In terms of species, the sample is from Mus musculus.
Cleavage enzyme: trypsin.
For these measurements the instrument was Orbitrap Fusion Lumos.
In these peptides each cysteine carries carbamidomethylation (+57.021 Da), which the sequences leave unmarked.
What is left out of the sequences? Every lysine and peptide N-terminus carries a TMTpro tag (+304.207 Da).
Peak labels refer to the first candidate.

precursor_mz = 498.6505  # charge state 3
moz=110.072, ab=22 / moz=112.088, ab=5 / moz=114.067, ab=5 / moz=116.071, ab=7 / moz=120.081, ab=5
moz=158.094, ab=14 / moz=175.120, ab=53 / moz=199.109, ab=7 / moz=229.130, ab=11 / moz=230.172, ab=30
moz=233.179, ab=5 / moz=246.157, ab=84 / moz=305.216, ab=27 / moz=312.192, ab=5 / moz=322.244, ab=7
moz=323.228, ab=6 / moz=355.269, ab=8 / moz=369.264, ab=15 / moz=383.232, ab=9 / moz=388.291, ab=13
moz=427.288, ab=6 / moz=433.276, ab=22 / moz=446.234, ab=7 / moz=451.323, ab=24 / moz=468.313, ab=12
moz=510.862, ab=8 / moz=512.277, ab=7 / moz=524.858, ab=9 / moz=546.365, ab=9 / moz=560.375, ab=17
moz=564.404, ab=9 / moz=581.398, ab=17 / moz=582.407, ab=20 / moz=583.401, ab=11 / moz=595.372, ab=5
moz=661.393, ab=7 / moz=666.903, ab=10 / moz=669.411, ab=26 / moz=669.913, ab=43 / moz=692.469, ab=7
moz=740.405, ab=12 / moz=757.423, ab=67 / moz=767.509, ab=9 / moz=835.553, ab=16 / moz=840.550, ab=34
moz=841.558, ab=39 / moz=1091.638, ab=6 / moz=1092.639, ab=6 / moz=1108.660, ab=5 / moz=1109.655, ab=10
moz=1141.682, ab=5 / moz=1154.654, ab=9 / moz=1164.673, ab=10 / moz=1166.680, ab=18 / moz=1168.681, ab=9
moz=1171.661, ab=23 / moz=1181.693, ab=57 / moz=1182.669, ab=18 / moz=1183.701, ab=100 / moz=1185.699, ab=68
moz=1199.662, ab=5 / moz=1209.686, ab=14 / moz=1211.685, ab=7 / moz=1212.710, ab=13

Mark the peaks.
imm R-NH3 = 112.088 | y1-NH3 = 158.094 | y1 = 175.120 | y2-NH3 = 229.130 | y2 = 246.157 | whole tag = 305.216 | internal-PTI = 312.192 | b1 2+ = 369.264 | internal-PTIA = 383.232 | y4 = 446.234 | b3 2+ = 468.313 | internal-PTIAE = 512.277 | b4 2+ = 524.858 | b5 2+ = 560.375 | y7 = 757.423

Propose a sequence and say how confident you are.
KPTIAEAR
Confidence in the match: very strong, 99%